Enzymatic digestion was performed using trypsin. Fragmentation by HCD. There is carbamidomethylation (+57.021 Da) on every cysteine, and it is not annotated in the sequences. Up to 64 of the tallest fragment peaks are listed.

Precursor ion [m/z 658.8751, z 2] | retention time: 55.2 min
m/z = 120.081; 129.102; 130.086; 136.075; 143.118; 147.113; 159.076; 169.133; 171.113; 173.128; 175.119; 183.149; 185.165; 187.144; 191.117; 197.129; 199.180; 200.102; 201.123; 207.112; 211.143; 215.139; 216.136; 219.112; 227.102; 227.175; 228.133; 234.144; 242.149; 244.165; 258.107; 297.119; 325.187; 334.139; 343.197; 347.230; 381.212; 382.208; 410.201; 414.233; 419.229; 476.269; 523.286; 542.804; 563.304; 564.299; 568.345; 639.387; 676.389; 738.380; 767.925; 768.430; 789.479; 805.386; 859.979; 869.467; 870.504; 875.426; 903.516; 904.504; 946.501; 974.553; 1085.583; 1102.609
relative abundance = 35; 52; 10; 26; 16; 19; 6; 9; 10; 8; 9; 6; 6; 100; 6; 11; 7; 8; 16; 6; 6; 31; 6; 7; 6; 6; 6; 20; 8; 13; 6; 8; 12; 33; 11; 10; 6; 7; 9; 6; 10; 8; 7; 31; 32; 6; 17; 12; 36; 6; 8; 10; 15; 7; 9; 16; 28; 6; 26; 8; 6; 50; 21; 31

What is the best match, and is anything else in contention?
{"TLQANLLSEISK": "99%"}

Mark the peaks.
* 129.102 = y1-H2O
* 130.086 = y1-NH3
* 147.113 = y1
* 173.128 = LS-CO internal
* 187.144 = a2
* 197.129 = b2-H2O
* 199.180 = LL-CO internal
* 200.102 = QA internal
* 201.123 = LS internal
* 215.139 = b2
* 216.136 = y2-H2O
* 227.175 = LL internal
* 228.133 = NL internal
* 234.144 = y2
* 242.149 = LQ internal
* 325.187 = b3-H2O
* 343.197 = b3
* 347.230 = y3
* 414.233 = b4
* 476.269 = y4
* 542.804 = y10-H2O++
* 563.304 = y5
* 676.389 = y6
* 789.479 = y7
* 903.516 = y8
* 974.553 = y9
* 1085.583 = y10-NH3
* 1102.609 = y10